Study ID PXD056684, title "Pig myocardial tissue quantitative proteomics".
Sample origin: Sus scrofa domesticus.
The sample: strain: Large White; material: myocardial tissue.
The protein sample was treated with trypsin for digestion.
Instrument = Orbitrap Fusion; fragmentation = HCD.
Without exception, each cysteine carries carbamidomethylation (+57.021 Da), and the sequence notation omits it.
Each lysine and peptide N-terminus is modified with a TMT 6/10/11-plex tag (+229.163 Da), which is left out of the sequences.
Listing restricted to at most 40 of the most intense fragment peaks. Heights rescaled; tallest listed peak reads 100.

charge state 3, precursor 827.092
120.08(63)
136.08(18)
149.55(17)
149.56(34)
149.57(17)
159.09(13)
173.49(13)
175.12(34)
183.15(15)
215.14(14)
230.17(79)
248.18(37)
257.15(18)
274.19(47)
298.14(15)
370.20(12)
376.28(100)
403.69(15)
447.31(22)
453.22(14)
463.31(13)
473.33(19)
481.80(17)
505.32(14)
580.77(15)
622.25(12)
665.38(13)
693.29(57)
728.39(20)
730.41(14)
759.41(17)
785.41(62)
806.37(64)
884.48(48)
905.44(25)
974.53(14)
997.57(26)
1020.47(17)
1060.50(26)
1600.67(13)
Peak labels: 230.17 cleaved tag, 120.08 imm(F), 274.19 y2, 175.12 y1, 1060.50 b8, 759.41 b5, 730.41 y6, 974.53 y8
ID: EALTDADDFGLQFPLDLDVR (prob. 0.90)
Formula: C108[13C]4H172N25[15N]O37; Calculated monoisotopic mass: 2478.2481 Da; Bond coverage: 6 of 19; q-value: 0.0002